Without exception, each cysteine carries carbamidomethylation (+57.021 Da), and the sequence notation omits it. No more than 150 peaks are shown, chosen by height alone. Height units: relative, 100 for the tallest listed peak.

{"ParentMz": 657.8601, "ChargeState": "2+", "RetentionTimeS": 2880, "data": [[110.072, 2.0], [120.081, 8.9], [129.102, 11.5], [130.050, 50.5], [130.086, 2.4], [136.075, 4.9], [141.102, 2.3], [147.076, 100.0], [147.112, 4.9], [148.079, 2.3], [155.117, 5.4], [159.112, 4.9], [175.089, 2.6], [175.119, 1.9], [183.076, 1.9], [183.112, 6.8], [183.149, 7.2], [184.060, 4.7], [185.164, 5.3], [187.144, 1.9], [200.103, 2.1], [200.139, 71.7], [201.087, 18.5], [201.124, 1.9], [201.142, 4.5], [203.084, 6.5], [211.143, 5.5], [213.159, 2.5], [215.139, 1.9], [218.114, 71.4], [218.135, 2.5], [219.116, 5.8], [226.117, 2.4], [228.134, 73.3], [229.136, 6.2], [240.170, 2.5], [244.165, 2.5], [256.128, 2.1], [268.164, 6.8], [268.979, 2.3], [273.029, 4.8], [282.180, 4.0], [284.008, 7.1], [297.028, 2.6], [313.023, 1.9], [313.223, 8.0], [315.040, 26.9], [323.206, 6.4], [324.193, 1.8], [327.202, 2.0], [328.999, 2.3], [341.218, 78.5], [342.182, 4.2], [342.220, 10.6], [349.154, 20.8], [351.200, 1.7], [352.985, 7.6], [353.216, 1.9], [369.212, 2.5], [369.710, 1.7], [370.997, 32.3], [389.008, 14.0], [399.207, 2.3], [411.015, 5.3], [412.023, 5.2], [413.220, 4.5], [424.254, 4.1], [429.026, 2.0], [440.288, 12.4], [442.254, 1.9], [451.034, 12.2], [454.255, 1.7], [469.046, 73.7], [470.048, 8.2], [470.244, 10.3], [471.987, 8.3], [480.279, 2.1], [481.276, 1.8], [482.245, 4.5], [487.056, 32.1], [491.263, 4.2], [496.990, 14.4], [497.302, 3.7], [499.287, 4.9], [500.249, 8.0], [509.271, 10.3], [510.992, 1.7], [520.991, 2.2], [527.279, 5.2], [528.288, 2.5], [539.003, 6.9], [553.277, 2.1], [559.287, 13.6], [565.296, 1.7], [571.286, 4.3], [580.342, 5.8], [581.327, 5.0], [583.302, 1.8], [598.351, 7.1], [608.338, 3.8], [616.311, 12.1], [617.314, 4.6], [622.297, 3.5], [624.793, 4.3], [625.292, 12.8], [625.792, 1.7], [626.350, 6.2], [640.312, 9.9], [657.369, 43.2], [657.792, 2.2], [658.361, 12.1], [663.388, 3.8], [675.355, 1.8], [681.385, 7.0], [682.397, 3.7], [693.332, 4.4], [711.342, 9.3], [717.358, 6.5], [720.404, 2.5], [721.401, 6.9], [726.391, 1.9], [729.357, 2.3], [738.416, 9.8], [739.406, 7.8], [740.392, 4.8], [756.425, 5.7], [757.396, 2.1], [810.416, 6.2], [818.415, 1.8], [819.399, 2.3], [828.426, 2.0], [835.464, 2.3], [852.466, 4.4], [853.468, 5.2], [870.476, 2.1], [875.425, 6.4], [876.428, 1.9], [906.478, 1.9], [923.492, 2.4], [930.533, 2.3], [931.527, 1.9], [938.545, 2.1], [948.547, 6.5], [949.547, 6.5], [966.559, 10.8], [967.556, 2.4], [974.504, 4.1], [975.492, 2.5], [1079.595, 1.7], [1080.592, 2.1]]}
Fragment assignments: y1 = 147.08 | y2 = 218.11 | y3 = 349.15 | y5 = 559.29 | y6 = 616.31 | y7 = 717.36 | y8 = 818.42 | y9 = 875.43 | y10 = 974.50 | b2 = 228.13 | b3 = 341.22 | b4 = 440.29 | b5 = 497.30 | b6 = 598.35 | b8 = 756.43 | b9 = 853.47 | b10 = 966.56 | y1-NH3 = 130.05 | y2-H2O = 200.10 | y2-NH3 = 201.09 | b3-H2O = 323.21 | b3-NH3 = 324.19 | b5-NH3 = 480.28 | b6-H2O = 580.34 | b6-NH3 = 581.33 | b7-H2O = 681.39 | b8-H2O = 738.42 | b9-H2O = 835.46 | b10-H2O = 948.55 | b11-H2O = 1079.60 | a2 = 200.14 | a3 = 313.22 | internal MA-CO = 175.09 | internal PI-CO = 183.15 | internal LV-CO = 185.16 | internal MA = 203.08 | internal PI = 211.14 | internal LV = 213.16 | internal TGP = 256.13 | internal GPI = 268.16 | internal PIM = 342.18 | internal TGPI = 369.21 | internal GPIM = 399.21 | internal PIMA = 413.22 | y1 M+1 = 148.08 | a2 M+1 = 201.14 | y2 M+1 = 219.12 | b2 M+1 = 229.14 | b3 M+1 = 342.22 | y6 M+1 = 617.31 | y9 M+1 = 876.43 | b10-H2O M+1 = 949.55 | b10 M+1 = 967.56 | b11-H2O M+1 = 1080.59
Candidates:
* NILVGTTGPIMAQ (prob. 0.99)
Mods: none
Precursor mass error: +3.3 ppm
Share of listed intensity explained: 54%
Bonds covered: 11 of 12
Source protein: Ubiquitin-associated protein 1 (UBAP1, Q9NZ09)
Residues: 182-194
Residues the ladder does not order: N1-I2

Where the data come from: Sample: Homo sapiens. The fragments were produced by HCD.